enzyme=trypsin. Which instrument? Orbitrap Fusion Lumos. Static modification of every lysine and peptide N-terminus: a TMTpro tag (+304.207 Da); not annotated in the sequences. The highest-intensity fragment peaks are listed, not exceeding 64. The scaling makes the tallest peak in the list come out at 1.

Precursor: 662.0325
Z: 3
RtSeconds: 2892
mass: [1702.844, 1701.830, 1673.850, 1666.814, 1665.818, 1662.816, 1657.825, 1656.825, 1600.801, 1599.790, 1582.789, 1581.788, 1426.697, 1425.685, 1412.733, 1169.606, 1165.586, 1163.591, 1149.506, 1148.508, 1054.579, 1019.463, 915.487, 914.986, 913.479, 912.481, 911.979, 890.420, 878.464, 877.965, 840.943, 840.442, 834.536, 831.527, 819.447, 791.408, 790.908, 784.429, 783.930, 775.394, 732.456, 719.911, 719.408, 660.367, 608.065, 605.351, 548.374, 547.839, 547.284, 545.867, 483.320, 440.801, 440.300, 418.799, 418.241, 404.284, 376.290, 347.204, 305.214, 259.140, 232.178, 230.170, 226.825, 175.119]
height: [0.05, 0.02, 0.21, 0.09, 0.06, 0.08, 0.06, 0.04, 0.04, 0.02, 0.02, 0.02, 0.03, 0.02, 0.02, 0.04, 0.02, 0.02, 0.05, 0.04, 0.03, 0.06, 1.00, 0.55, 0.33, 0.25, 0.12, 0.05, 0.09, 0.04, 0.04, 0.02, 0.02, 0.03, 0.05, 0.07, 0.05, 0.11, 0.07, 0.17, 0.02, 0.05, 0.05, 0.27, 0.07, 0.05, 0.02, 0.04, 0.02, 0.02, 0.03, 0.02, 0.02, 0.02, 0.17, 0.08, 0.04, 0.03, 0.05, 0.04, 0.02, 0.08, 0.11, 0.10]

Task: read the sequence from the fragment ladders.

A neutral mass of 1983.076 Da follows from the precursor at m/z 662.0325 with charge 3+.

y ions, from the C-terminus, starting at water plus a proton (19.018):
y1 175.119: +156.101 = R
y3 347.204: +172.085 = a gap (could be A + T, in either order)
y4 418.241: +71.037 = A
y5 547.284: +129.043 = E
y6 660.367: +113.083 = L/I
y7 775.394: +115.027 = D
y8 890.420: +115.026 = D
y9 1019.463: +129.043 = E
y10 1148.508: +129.045 = E
The whole peptide (MH+) lies 835.57 above the last y ion, matching a gap (could be K(+304.21) + V, after taking off the terminal +304.21, in either order)

From these steps alone: [835.57]EEDDLEA[172.085]R. Any L could be I.

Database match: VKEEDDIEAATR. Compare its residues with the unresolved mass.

835.57: [TMTpro]-VK[TMTpro], 835.578 by calculation
172.085: AT, 172.085 by calculation
Whole peptide: calculated 1983.077 Da, measured 1983.076.

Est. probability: 99%
Annotation: 175.12: y1, 347.20: y3, 418.24: y4, 547.28: y5, 660.37: y6, 775.39: y7, 890.42: y8, 1019.46: y9, 1148.51: y10, 790.91: y11(2+), 404.28: b1, 418.80: b2(2+), 483.32: b3(2+), 547.84: b4(2+), 605.35: b5(2+), 719.41: b7(2+), 783.93: b8(2+), 819.45: b9(2+), 259.14: y2-NH3, 376.29: a1, 305.21: intact tag, 719.91: b7(2+) M+1, 784.43: b8(2+) M+1, 791.41: y11(2+) M+1, 1149.51: y10 M+1